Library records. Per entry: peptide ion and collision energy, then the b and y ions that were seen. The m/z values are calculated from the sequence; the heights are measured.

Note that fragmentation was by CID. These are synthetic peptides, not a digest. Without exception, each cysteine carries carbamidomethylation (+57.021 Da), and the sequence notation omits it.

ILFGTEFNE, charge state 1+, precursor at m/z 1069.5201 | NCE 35
374.244 4 <b3+>
409.172 2 <y3+>
532.313 7 <b5+>
538.214 7 <y4+>
639.262 3 <y5+>
661.356 39 <b6+>
696.284 26 <y6+>
808.424 40 <b7+>
843.352 90 <y7+>
922.467 42 <b8+>
956.436 100 <y8+>

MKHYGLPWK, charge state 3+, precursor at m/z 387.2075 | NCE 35
147.113 7 <y1+>
199.104 6 <b3++>
215.626 26 <y3++>
260.143 5 <b2+>
272.168 3 <y4++>
280.636 5 <b4++>
300.679 3 <y5++>
309.147 9 <b5++>
333.192 8 <y2+>
365.689 100 <b6++>
397.202 9 <b3+>
414.215 6 <b7++>
430.245 100 <y3+>
450.740 42 <y7++>
507.255 29 <b8++>
514.787 55 <y8++>
543.329 12 <y4+>
560.265 2 <b4+>
600.350 23 <y5+>
617.286 5 <b5+>
730.370 9 <b6+>
763.414 5 <y6+>
900.473 5 <y7+>

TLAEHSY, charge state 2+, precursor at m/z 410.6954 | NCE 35
182.081 12 <y1+>
215.139 37 <b2+>
269.113 2 <y2+>
276.642 2 <b5++>
286.176 4 <b3+>
320.158 3 <b6++>
360.172 2 <y6++>
535.215 7 <y4+>
606.252 100 <y5+>
639.310 5 <b6+>
719.336 2 <y6+>

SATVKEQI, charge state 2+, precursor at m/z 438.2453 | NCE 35
159.076 30 <b2+>
260.160 20 <y2+>
359.193 80 <b4+>
372.698 30 <b7++>
517.298 30 <y4+>
616.366 50 <y5+>
717.414 100 <y6+>
744.389 50 <b7+>

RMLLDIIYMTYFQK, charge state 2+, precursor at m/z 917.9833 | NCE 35
275.171 6 <y2+>
401.233 4 <b3+>
422.240 27 <y3+>
428.260 7 <b7++>
490.731 5 <y7++>
509.791 8 <b8++>
514.317 8 <b4+>
575.312 3 <b9++>
585.303 18 <y4+>
603.815 5 <y9++>
625.835 2 <b10++>
629.344 100 <b5+>
661.328 8 <y10++>
686.351 30 <y5+>
707.367 19 <b11++>
717.870 6 <y11++>
742.428 26 <b6+>
774.413 24 <y12++>
780.901 11 <b12++>
817.391 40 <y6+>
839.933 12 <y13++>
844.931 25 <b13++>
855.512 96 <b7+>
980.455 32 <y7+>
1018.575 54 <b8+>
1093.539 16 <y8+>
1149.616 50 <b9+>
1206.623 65 <y9+>
1250.664 32 <b10+>
1321.650 8 <y10+>
1413.727 53 <b11+>
1560.795 41 <b12+>
1678.858 12 <y13+>
1688.854 26 <b13+>